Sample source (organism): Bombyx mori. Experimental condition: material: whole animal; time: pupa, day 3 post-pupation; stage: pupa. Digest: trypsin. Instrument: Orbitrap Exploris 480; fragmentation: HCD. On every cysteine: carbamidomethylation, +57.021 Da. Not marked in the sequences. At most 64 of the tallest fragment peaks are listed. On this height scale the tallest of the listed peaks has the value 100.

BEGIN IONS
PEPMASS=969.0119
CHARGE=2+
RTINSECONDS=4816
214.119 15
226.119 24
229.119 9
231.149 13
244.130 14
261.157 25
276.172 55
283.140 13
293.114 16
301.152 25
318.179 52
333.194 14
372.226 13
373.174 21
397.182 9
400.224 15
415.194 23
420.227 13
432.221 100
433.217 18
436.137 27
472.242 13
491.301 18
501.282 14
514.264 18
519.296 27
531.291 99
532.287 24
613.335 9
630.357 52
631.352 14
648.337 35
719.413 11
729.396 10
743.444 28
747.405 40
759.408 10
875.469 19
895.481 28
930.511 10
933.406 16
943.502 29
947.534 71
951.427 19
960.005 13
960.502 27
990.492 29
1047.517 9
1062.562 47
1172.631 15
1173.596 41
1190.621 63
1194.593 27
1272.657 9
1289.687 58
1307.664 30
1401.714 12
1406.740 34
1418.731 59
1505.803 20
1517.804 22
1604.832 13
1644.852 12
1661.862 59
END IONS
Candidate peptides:
- FKGSVEVQDGFLVVNGNK - very strong
Modified residues: none
Theoretical neutral mass: 1936.0054 Da
Error: +2.0 ppm
Cleavages seen: 16 of 17
Stretches of unproven order: N17-K18
Assigned peaks: 261.157 -> y_2; 318.179 -> y_3; 432.221 -> y_4; 531.291 -> y_5; 630.357 -> y_6; 743.444 -> y_7; 947.534 -> y_9; 1062.562 -> y_10; 1190.621 -> y_11; 1289.687 -> y_12; 1418.731 -> y_13; 1517.804 -> y_14; 759.408 -> y_14^2+; 1604.832 -> y_15; 1661.862 -> y_16; 895.481 -> y_17^2+; 276.172 -> b_2; 333.194 -> b_3; 420.227 -> b_4; 519.296 -> b_5; 648.337 -> b_6; 747.405 -> b_7; 875.469 -> b_8; 990.492 -> b_9; 1047.517 -> b_10; 1194.593 -> b_11; 1307.664 -> b_12; 1406.740 -> b_13; 1505.803 -> b_14; 244.130 -> y_2-NH3; 301.152 -> y_3-NH3; 415.194 -> y_4-NH3; 514.264 -> y_5-NH3; 613.335 -> y_6-NH3; 930.511 -> y_9-NH3; 1173.596 -> y_11-NH3; 1272.657 -> y_12-NH3; 1401.714 -> y_13-NH3; 501.282 -> b_5-H2O; 729.396 -> b_7-H2O; 491.301 -> a_5; 719.413 -> a_7; 960.005 -> prec-H2O^2+; 960.502 -> prec-NH3^2+; 214.119 -> internal-VN; 229.119 -> internal-VE; 372.226 -> internal-KGSV; 373.174 -> internal-GSVE